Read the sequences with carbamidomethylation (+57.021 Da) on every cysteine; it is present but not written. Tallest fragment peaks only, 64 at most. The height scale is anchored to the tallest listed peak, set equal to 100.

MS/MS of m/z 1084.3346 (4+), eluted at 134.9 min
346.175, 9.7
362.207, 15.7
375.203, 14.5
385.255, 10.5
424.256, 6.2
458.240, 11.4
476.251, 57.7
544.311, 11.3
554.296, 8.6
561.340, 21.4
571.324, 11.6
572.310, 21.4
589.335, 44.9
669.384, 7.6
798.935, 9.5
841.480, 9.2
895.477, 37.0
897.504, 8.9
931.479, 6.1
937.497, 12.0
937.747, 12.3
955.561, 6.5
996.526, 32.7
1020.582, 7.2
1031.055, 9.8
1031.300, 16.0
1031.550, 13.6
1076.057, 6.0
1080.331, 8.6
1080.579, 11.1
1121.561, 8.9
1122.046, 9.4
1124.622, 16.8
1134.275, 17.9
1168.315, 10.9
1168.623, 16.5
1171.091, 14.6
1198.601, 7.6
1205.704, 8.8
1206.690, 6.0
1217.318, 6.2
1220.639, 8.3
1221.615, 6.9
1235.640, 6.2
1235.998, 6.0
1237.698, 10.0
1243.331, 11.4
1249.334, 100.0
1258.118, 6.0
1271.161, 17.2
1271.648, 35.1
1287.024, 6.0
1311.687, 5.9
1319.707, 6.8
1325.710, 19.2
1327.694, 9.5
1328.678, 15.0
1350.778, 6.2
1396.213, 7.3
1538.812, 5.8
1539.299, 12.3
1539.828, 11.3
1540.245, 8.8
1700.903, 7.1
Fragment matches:
385.255	y3
669.384	y5
895.477	y7
996.526	y8
1124.622	y9
1237.698	y10
1350.778	y11
798.935	y13++
1121.561	y18++
1171.091	y19++
1220.639	y20++
1271.161	y21++
1327.694	y22++
1396.213	y23++
1538.812	y26++
1700.903	y29++
1134.275	y29+++
1249.334	y32+++
1287.024	y33+++
362.207	b3
476.251	b4
589.335	b5
1031.550	b9
897.504	b16++
554.296	y9-NH3++
458.240	b4-H2O
571.324	b5-H2O
572.310	b5-NH3
561.340	a5
346.175	PFT internal
375.203	LFN internal
Peptide matches:
1. TLFNIPFTPKVTLAHLTVVQELCDMDLLKTPEHFPIR, probability 0.99
Molecular formula: C200H317N49O54S2
Intensity explained: 63%
Cleavages seen: 20 of 36
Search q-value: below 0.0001
Protein match: Vitellogenin (NEMVEDRAFT_v1g205229, A7S177)
Protein positions: 477-513
Protein's organism: Nematostella vectensis
Observed mass: 4333.309 Da

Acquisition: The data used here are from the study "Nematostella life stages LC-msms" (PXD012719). The sample derives from Nematostella vectensis. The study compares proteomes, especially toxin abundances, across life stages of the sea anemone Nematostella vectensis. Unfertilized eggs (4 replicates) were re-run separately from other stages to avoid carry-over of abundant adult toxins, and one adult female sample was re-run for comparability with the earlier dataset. Protease used: trypsin. Measured on Q Exactive (HCD).